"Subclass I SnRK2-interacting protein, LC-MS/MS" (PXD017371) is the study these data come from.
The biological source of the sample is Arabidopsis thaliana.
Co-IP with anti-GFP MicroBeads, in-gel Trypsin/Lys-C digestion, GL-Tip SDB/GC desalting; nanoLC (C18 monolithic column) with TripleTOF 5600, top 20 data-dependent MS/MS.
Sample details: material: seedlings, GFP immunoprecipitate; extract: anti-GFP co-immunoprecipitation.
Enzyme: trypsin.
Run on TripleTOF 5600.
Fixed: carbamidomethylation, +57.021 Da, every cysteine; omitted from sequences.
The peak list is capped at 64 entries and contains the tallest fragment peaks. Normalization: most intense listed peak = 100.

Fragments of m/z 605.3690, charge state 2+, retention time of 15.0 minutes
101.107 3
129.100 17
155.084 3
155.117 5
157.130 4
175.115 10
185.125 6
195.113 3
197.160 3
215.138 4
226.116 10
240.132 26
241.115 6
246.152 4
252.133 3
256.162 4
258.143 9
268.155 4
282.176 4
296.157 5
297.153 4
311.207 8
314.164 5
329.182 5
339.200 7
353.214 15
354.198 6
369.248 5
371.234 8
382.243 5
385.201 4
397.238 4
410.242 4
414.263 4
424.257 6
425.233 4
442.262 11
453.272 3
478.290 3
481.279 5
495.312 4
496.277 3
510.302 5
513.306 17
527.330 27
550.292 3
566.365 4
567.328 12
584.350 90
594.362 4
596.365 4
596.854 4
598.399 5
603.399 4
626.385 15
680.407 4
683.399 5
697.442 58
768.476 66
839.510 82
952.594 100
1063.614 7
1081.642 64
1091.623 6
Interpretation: KELAAIGPALAR - high
Theoretical neutral mass: 1208.7241 Da
Error: -0.5 ppm
Matched intensity: 80%
Residues whose order the peaks leave open: P8-L10, A11-R12
Peak assignments: a1 at 101.11; b2-H2O at 240.13; b2-NH3 at 241.12; y2 at 246.15; b2 at 258.14; internal AIGP at 339.20; b3-H2O at 353.21; b3-NH3 at 354.20; internal LAAI at 369.25; b3 at 371.23; b4-H2O at 424.26; b4-NH3 at 425.23; b4 at 442.26; b5-NH3 at 496.28; y5-NH3 at 510.30; b5 at 513.31; y5 at 527.33; y6-NH3 at 567.33; y6 at 584.35; precursor-H2O(2+) at 596.37; precursor-NH3(2+) at 596.85; b6 at 626.39; y7-NH3 at 680.41; b7 at 683.40; y7 at 697.44; y8 at 768.48; y9 at 839.51; y10 at 952.59; y11-H2O at 1063.61; y11 at 1081.64